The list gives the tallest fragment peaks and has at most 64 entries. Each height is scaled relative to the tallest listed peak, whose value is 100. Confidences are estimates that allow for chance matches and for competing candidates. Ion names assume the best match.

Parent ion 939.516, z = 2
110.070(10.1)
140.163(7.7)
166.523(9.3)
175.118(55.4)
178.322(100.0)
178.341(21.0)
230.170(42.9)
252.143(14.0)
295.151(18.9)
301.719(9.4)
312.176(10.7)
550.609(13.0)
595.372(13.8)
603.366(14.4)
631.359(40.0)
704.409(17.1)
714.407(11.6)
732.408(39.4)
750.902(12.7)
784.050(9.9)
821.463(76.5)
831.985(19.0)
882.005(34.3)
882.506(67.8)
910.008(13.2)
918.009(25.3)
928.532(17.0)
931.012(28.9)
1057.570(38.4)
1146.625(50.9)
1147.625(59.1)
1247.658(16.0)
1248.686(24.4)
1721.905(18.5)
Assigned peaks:
175.118 → y1 +R
312.176 → y2 +H
595.372 → y5 +VAI
821.463 → y7 +PE
1146.625 → y10 +PVE
1247.658 → y11 +T
882.005 → y14^2+ +TGK[TMT6plex]
631.359 → b4
732.408 → b5 +T
928.532 → b7 +PV
1057.570 → b8 +E
295.151 → y2-NH3
603.366 → a4
704.409 → a5
931.012 → p-NH3^2+
110.070 → immonium H
230.170 → tag ion
882.506 → y14^2+ isotope
1147.625 → y10 isotope
Top hit: DTGK[TMT6plex]TPVEPEVAIHR
Certainty: almost certain
Mods: a TMT 6/10/11-plex tag on K4
Formula: C79[13C]4H137N22[15N]O26
Monoisotopic mass: 1877.0210 Da
Intensity explained: 68%
Backbone bonds with an ion: 8 of 14
Species: Homo sapiens
Stretches of unproven order: T2-K4, P6-V7, P9-E10, V11-I13

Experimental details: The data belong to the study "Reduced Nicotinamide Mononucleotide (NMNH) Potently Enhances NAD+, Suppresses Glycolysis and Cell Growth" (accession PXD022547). In terms of species, the sample is from Homo sapiens. Sample conditions: material: cultured cells. Cleavage enzyme: trypsin. Instrument and fragmentation method: Orbitrap Fusion Lumos, HCD.